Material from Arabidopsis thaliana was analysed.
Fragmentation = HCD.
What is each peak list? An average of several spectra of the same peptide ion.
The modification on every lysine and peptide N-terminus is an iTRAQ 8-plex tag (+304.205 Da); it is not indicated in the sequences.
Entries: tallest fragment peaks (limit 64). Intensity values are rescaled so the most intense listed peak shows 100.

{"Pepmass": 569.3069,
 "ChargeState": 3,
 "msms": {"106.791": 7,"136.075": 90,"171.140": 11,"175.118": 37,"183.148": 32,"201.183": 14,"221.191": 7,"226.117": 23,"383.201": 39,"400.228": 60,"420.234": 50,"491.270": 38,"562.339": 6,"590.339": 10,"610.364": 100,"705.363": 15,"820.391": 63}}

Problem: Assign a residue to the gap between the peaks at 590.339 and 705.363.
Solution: gap=115.024; residue=aspartate (D); residue mass=115.027

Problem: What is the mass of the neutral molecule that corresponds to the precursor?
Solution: That works out to 1704.899 Da: (m/z − 1.00728) × 3.

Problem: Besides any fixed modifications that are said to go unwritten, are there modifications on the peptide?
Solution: No modification to report.

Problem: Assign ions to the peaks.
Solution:
175.118  y1 +R
400.228  y3 +PQ
610.364  y5 +PI
420.234  b1 +D
491.270  b2 +A
590.339  b3 +V
705.363  b4 +D
820.391  b5 +D
383.201  y3-17
562.339  a3
226.117  PQ internal
136.075  Imm-Y

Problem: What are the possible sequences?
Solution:
1. DAVDDYIPIPQR	99%

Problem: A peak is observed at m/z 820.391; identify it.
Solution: mz=820.391; ion=b5; description=the first 5 residues (DAVDD), charge 1+

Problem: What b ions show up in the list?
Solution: b1, b2, b3, b4 and b5.